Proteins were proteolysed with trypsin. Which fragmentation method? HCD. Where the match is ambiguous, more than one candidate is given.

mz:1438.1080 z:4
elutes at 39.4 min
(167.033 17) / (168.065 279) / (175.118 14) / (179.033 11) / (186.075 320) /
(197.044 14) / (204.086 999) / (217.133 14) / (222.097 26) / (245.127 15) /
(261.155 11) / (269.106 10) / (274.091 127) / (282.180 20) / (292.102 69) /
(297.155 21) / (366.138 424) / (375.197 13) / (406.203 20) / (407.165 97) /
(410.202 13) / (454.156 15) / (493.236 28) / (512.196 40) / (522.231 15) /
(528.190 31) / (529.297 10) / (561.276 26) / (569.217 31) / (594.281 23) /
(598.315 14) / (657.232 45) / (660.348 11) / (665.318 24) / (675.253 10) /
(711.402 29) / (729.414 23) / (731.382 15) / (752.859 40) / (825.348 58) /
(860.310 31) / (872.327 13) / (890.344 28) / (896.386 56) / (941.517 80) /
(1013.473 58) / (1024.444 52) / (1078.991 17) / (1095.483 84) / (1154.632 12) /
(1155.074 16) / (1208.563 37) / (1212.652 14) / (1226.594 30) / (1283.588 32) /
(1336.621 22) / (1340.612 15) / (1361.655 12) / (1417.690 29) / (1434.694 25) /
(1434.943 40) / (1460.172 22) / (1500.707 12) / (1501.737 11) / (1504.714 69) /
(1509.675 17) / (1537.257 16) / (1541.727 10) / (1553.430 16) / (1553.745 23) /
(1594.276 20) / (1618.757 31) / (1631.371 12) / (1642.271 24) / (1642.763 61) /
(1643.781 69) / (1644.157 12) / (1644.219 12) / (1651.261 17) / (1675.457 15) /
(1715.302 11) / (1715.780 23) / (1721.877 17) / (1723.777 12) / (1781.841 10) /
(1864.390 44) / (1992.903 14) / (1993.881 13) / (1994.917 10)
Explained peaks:
* 168.07 = ox HexNAc-2H2O
* 186.08 = ox HexNAc-H2O
* 204.09 = ox HexNAc
* 261.16 = y3
* 269.11 = b2
* 274.09 = ox NeuAc-H2O
* 282.18 = int(PIA)
* 292.10 = ox NeuAc
* 366.14 = ox HexHexNAc
* 375.20 = y4
* 410.20 = int(SQPP)
* 512.20 = ox HexHexNAcFuc
* 528.19 = ox Hex2HexNAc
* 561.28 = y5
* 657.23 = ox HexHexNAcNeuAc
* 660.35 = y6
* 675.25 = b5
* 731.38 = y7
* 872.33 = b7-H2O
* 890.34 = b7
* 941.52 = y9
* 1154.63 = y11
* 1642.27 = Y1 2+
* 1642.76 = Y1 2+ 13C
* 1715.30 = Y1+Fuc 2+
Shortlist: {"MHYDQSQPPYYN[Glycan:HexNAc7Hex5Fuc1NeuAc1]VTAMNVPIAVWNGGK": "very likely, 90%"}
Calculated mass: 5748.4051 Da | Matched intensity: 62% | Backbone bonds with an ion: 10 of 26 | Neutral mass: 5748.403 Da | Residues whose order the peaks leave open: M1-H2, Y3-Q5, S6-Q7, P8-M16, N17-V18, P19-I20, G25-K27